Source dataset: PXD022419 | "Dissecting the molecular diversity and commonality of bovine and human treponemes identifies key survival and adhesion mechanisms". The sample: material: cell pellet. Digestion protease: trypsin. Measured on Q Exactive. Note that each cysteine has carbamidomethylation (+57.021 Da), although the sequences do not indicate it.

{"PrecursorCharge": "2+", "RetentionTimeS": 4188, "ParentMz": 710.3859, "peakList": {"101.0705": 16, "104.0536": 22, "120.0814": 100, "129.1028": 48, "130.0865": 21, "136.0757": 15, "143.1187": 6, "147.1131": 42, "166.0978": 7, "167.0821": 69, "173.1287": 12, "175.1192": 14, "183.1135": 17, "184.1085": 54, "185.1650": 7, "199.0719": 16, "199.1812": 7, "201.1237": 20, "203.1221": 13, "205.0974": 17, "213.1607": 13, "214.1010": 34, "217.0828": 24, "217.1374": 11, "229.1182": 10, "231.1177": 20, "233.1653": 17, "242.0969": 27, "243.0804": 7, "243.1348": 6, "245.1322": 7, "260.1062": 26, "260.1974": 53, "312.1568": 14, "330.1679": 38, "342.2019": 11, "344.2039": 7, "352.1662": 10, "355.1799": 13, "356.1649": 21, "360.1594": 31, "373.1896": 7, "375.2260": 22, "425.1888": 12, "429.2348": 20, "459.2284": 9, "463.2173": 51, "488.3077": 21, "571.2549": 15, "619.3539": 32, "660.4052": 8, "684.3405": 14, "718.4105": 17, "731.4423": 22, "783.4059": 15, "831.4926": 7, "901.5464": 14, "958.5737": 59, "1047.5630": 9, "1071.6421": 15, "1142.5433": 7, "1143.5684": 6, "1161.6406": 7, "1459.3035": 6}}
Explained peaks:
y1 +K: 147.1131
y2 +L: 260.1974
y3 +D: 375.2260
y4 +L: 488.3077
y5 +M: 619.3539
y6 +V: 718.4105
y7 +I: 831.4926
y9 +SE: 1047.5630
b2 +QM: 260.1062
b3 +L: 373.1896
y1-H2O: 129.1028
y1-NH3: 130.0865
b2-H2O: 242.0969
b2-NH3: 243.0804
b3-H2O: 355.1799
b3-NH3: 356.1649
b5-H2O: 571.2549
b6-H2O: 684.3405
b7-H2O: 783.4059
b10-H2O: 1142.5433
a1: 101.0705
internal-LSE-H2O: 312.1568
internal-LSE: 330.1679
internal-EIV: 342.2019
internal-MLD: 360.1594
internal-SEIV: 429.2348
internal-VMLD: 459.2284
imm(M): 104.0536
Possible peptides:
1) QMLSEIVMLDLK (0.99)
Calculated monoisotopic mass: 1418.7513 Da
Matched intensity: 44%
Cleavages seen: 9 of 11
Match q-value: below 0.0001
Order not fixed by the main ion series: Q1-M2, S4-E5